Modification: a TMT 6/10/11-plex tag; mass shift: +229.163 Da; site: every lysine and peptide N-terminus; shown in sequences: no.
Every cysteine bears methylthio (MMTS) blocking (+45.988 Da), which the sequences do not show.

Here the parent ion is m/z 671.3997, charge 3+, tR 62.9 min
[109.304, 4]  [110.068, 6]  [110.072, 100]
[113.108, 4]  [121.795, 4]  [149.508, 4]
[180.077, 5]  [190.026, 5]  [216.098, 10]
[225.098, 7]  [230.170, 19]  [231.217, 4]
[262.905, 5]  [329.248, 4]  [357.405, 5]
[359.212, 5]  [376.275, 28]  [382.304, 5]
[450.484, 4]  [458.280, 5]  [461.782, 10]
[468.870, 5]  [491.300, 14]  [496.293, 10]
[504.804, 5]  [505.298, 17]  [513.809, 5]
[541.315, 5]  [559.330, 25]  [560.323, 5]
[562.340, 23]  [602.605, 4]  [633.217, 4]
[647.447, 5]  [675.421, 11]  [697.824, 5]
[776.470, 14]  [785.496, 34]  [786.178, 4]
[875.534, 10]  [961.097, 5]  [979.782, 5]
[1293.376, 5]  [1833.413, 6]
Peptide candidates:
- EVTLIHSQVTLADK - 99%
Mods: only the fixed ones; Molecular formula: C84[13C]8H156N20[15N]2O27; Precursor error: +2.6 ppm; Share of listed intensity explained: 74%; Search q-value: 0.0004; Protein: Ferroptosis suppressor protein 1 (AIFM2, G1SM02); Protein positions: 169-182; Neutral mass: 2011.177 Da; Residues whose order the peaks leave open: none
Assignments:
| m/z | ion |
|---|---|
| 110.07 | H immonium |
| 216.10 | SQ internal |
| 225.10 | HS internal |
| 230.17 | whole tag |
| 359.21 | b1 |
| 376.28 | y1 |
| 458.28 | b2 |
| 461.78 | b6^2 |
| 491.30 | y2 |
| 496.29 | b7-H2O^2 |
| 505.30 | b7^2 |
| 541.32 | b3-H2O |
| 559.33 | b3 |
| 560.32 | b8-H2O^2 |
| 562.34 | y3 |
| 675.42 | y4 |
| 776.47 | y5 |
| 785.50 | b5 |
| 875.53 | y6 |

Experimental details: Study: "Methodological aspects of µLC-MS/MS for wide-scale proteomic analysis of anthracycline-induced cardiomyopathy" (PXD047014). Derived from Oryctolagus cuniculus. Sample conditions: strain: New Zealand White; material: left ventricular myocardium; tmt channels: daunorubicin-treated and saline control, 3 animals each. The proteins were cleaved with trypsin. Note that the data were acquired on Q Exactive with HCD fragmentation.